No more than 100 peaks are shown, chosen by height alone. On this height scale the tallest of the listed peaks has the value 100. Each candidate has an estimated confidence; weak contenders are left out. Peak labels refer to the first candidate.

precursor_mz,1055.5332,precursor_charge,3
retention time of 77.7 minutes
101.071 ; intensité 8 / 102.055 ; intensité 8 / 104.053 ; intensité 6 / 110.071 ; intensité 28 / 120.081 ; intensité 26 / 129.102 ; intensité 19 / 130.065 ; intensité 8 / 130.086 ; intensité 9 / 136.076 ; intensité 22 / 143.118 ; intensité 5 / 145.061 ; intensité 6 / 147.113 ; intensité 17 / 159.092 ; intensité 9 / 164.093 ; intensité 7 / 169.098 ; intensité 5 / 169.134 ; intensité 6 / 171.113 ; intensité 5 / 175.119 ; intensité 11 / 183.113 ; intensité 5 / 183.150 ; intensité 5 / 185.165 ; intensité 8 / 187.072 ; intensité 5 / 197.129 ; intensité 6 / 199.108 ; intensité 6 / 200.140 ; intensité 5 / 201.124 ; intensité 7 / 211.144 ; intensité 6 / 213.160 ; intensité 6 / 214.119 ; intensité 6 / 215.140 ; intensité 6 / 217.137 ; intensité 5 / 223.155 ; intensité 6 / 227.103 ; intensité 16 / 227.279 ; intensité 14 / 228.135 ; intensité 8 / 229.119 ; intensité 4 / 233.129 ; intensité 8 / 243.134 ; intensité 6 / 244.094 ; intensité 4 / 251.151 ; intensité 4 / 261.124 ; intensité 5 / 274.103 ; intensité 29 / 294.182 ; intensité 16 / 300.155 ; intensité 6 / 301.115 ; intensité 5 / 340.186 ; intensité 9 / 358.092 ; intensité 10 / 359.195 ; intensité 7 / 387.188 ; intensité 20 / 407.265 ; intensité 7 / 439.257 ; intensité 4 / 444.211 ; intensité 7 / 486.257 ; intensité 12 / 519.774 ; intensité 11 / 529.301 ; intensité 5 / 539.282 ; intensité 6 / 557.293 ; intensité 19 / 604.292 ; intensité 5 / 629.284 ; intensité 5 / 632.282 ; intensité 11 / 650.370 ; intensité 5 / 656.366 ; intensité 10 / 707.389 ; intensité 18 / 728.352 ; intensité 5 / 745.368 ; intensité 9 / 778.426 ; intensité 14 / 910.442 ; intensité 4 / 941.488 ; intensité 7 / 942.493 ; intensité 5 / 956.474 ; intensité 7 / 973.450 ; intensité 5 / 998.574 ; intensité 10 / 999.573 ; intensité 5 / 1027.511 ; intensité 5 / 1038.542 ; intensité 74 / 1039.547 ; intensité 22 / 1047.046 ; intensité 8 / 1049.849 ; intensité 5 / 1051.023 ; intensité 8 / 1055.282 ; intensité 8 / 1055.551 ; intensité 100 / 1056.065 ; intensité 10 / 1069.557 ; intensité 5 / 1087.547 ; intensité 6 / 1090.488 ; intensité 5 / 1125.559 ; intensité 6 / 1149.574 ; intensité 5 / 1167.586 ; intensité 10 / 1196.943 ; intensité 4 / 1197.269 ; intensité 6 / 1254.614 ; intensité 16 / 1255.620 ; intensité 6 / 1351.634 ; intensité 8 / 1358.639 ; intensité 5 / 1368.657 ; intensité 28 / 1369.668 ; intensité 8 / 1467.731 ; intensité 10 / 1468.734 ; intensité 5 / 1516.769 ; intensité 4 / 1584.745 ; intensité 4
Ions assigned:
ion	m/z
imm(E)	102.055
imm(F)	120.081
y1-H2O	129.102
y1-NH3	130.086
imm(Y)	136.076
internal-VA-CO	143.118
b2	145.061
y1	147.113
imm(W)	159.092
internal-VA	171.113
internal-LS-H2O	183.113
internal-IV-CO	185.165
internal-GE	187.072
internal-PE-CO	199.108
internal-LS	201.124
internal-IV	213.160
internal-VN	214.119
internal-EI-CO	215.140
internal-PE	227.103
internal-PY-CO	233.129
internal-EI	243.134
internal-PY	261.124
b3	274.103
y2	294.182
internal-GEI	300.155
internal-NDA	301.115
internal-PEL	340.186
a4	359.195
b4	387.188
y3	407.265
internal-PELV	439.257
b5	486.257
y9^2+	519.774
a6	529.301
b6-H2O	539.282
b6	557.293
internal-PYAGGW	632.282
y5	650.370
b7	656.366
y6	707.389
y7	778.426
y8	941.488
y8 isotope	942.493
b10	956.474
y9	1038.542
y9 isotope	1039.547
b11	1069.557
y10-H2O	1149.574
y10	1167.586
y11	1254.614
y11 isotope	1255.620
y12-NH3	1351.634
b14	1358.639
y12	1368.657
y12 isotope	1369.668
y13	1467.731
y13 isotope	1468.734
b16	1584.745
Peptide call: SGEIVAVNDALSDSPELVNSEPYAGGWIFK, high
Modifications: none
Chemical formula: C142H214N34O48
Backbone bonds with an ion: 22 of 29
Peptide ends: one end was not made by the enzyme
Stretches of unproven order: S1-G2, N8-A10, S12-S14, P15-E16, G26-W27

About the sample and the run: Protein cleavage by trypsin. Ions fragmented via HCD.